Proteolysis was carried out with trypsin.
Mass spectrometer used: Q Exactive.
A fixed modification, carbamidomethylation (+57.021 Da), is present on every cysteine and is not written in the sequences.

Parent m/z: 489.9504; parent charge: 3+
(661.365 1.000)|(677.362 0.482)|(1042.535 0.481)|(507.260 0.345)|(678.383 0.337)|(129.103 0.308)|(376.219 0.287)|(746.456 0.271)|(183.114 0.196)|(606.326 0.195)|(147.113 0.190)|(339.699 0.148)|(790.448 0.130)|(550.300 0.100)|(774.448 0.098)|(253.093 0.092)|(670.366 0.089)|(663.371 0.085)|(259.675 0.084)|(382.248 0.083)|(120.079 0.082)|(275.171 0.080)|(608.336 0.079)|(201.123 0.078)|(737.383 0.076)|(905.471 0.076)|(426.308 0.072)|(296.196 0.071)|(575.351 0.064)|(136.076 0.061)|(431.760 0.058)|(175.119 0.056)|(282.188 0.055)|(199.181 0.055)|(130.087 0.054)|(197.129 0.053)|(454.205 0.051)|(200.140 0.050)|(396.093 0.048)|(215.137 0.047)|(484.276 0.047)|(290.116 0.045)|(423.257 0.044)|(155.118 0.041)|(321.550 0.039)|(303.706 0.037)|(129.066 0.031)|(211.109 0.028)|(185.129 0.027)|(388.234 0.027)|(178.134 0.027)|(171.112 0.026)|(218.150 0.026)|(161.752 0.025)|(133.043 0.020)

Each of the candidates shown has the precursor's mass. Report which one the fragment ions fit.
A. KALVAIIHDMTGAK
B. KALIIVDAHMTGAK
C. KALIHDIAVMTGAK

Choose C, KALIHDIAVMTGAK. Counting the matched b and y ions gives 8 for A, 10 for B and 18 for C.

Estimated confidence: high
Ion assignments: [(661.365, "b13 2+"), (677.362, "y7"), (1042.535, "y10"), (507.260, "y5"), (678.383, "b6"), (129.103, "y1-H2O"), (376.219, "y4"), (183.114, "b2-NH3"), (606.326, "y6"), (147.113, "y1"), (339.699, "b6 2+"), (790.448, "y8"), (774.448, "b7-NH3"), (253.093, "internal HD"), (670.366, "y13 2+"), (275.171, "y3"), (201.123, "y2-NH3"), (905.471, "y9"), (426.308, "b4"), (296.196, "b3-NH3"), (431.760, "b8 2+"), (282.188, "b5 2+"), (130.087, "y1-NH3"), (200.140, "b2"), (484.276, "precursor-NH3 3+"), (290.116, "internal MTG"), (129.066, "internal GA"), (185.129, "internal AL"), (171.112, "internal AV"), (218.150, "y2")]